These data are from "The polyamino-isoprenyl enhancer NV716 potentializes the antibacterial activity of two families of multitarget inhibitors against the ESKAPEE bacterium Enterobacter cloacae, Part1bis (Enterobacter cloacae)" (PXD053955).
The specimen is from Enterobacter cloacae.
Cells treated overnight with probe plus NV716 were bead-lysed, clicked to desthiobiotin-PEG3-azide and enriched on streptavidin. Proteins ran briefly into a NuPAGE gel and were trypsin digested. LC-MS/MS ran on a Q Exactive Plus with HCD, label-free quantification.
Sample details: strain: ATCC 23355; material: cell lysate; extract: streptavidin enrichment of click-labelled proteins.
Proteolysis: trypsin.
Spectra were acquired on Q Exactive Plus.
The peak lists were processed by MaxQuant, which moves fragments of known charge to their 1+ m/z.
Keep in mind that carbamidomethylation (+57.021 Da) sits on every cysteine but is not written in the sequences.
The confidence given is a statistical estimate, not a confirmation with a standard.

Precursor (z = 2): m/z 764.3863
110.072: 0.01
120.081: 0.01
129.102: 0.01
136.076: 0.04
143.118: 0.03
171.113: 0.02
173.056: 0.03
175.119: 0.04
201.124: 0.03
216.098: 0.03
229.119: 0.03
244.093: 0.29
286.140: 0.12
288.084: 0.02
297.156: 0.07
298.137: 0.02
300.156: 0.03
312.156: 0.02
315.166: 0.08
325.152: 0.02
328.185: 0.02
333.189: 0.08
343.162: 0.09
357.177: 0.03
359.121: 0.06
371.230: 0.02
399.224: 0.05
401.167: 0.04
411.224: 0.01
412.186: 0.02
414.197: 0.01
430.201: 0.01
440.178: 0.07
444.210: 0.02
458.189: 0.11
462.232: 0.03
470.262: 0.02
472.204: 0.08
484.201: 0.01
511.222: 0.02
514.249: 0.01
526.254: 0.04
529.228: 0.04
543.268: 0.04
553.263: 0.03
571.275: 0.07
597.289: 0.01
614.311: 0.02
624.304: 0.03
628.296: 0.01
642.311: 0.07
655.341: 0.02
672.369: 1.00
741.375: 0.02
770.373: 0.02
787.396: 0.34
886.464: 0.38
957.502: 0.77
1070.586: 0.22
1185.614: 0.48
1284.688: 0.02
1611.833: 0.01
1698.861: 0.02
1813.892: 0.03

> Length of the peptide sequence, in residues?
Number of residues: 15.

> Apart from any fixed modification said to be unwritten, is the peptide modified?
No modifications to list.

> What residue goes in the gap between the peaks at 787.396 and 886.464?
The residue matching the gap of 99.068 is valine (V), residue mass 99.068.

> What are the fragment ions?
{"y6": 672.369, "y9": 957.502, "y11": 1185.614, "y8": 886.464, "y7": 787.396, "b3": 244.093, "y10": 1070.586, "internal DAV": 286.140, "b5": 458.189, "b4": 343.162, "a4": 315.166, "y3": 333.189, "b6": 571.275, "b7": 642.311, "b5-18": 440.178, "internal AVDI": 399.224, "internal DAVD": 401.167, "y1": 175.119, "internal AV-28": 143.118, "internal DI": 229.119, "a3": 216.098, "internal DIA": 300.156, "b6-18": 553.263, "internal DI-28": 201.124, "b7-18": 624.304, "b2": 173.056, "y4": 462.232, "b8": 741.375, "internal AV": 171.113, "b4-18": 325.152, "internal VDP": 312.156, "y7-17": 770.373, "y12": 1284.688, "y6-17": 655.341, "internal VDI": 328.185, "a7": 614.311}

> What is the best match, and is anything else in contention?
GDAVDIAVDPIEGTR
Match probability: 99%

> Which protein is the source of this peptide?
Fructose-1,6-bisphosphatase (TUM16652_00750, A0ABD0BJ05), residues 77 to 91 (other genes whose proteins hold it: 2).

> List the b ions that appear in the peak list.
b2, b3, b4, b5, b6, b7 and b8.

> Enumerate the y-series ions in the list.
y1, y3, y4, y6, y7, y8, y9, y10, y11 and y12.

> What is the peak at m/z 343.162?
The peak at m/z 343.162 is assigned to b4, which represents the first 4 residues (GDAV), charge 1+.